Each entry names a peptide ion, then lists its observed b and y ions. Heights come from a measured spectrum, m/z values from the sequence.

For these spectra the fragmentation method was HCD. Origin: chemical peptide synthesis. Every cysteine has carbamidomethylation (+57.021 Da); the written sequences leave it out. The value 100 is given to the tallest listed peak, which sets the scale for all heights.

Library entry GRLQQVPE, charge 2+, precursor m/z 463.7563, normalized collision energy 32
* Masse 148.060 Int. 2 y1
* Masse 214.130 Int. 1 b2
* Masse 228.140 Int. 3 b4²⁺
* Masse 245.113 Int. 100 y2
* Masse 292.169 Int. 4 b5²⁺
* Masse 327.214 Int. 1 b3
* Masse 344.182 Int. 1 y3
* Masse 455.272 Int. 10 b4
* Masse 583.331 Int. 40 b5
* Masse 682.399 Int. 41 b6

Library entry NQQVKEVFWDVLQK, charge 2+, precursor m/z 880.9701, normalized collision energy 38
* Masse 147.113 Int. 29 y1
* Masse 243.109 Int. 100 b2
* Masse 275.171 Int. 26 y2
* Masse 371.167 Int. 90 b3
* Masse 388.255 Int. 32 y3
* Masse 468.253 Int. 5 y7²⁺
* Masse 470.236 Int. 33 b4
* Masse 487.324 Int. 16 y4
* Masse 602.351 Int. 16 y5
* Masse 637.812 Int. 5 b10²⁺
* Masse 727.373 Int. 15 b6
* Masse 788.430 Int. 11 y6
* Masse 826.442 Int. 21 b7
* Masse 935.499 Int. 8 y7
* Masse 973.510 Int. 15 b8
* Masse 1034.567 Int. 9 y8
* Masse 1163.609 Int. 11 y9
* Masse 1274.616 Int. 16 b10
* Masse 1291.704 Int. 8 y10

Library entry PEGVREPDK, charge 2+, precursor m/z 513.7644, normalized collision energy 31
* Masse 147.113 Int. 32 y1
* Masse 227.103 Int. 58 b2
* Masse 284.124 Int. 8 b3
* Masse 359.193 Int. 32 y3
* Masse 400.717 Int. 11 y7²⁺
* Masse 440.712 Int. 37 b8²⁺
* Masse 465.238 Int. 11 y8²⁺
* Masse 644.336 Int. 22 y5
* Masse 668.336 Int. 31 b6
* Masse 800.426 Int. 100 y7
* Masse 880.416 Int. 59 b8
* Masse 929.469 Int. 90 y8

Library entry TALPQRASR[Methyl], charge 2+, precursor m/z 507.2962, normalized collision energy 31
* Masse 173.092 Int. 100 b2
* Masse 189.135 Int. 54 y1
* Masse 276.167 Int. 4 y2
* Masse 286.176 Int. 26 b3
* Masse 347.204 Int. 15 y3
* Masse 364.712 Int. 80 y6²⁺
* Masse 421.254 Int. 39 y7²⁺
* Masse 456.772 Int. 21 y8²⁺
* Masse 667.389 Int. 11 b6
* Masse 728.416 Int. 42 y6
* Masse 738.426 Int. 3 b7
* Masse 825.458 Int. 42 b8

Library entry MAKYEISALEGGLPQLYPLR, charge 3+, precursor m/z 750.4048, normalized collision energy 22
* Masse 175.119 Int. 2 y1
* Masse 385.256 Int. 24 y3
* Masse 443.761 Int. 87 y7²⁺
* Masse 447.723 Int. 4 b8²⁺
* Masse 500.303 Int. 4 y8²⁺
* Masse 504.265 Int. 4 b9²⁺
* Masse 548.319 Int. 16 y4
* Masse 557.324 Int. 3 y10²⁺
* Masse 568.786 Int. 6 b10²⁺
* Masse 597.297 Int. 4 b11²⁺
* Masse 621.846 Int. 3 y11²⁺
* Masse 623.286 Int. 2 b5
* Masse 625.808 Int. 20 b12²⁺
* Masse 661.403 Int. 5 y5
* Masse 678.388 Int. 2 y12²⁺
* Masse 682.350 Int. 16 b13²⁺
* Masse 736.370 Int. 6 b6
* Masse 789.462 Int. 3 y6
* Masse 794.906 Int. 3 b15²⁺
* Masse 823.402 Int. 2 b7
* Masse 851.448 Int. 5 b16²⁺
* Masse 886.515 Int. 100 y7
* Masse 894.439 Int. 8 b8
* Masse 932.979 Int. 4 b17²⁺
* Masse 999.599 Int. 2 y8
* Masse 1007.523 Int. 5 b9
* Masse 1056.620 Int. 5 y9
* Masse 1113.641 Int. 10 y10
* Masse 1136.566 Int. 4 b10
* Masse 1193.587 Int. 1 b11
* Masse 1242.684 Int. 5 y11
* Masse 1250.609 Int. 16 b12
* Masse 1363.693 Int. 19 b13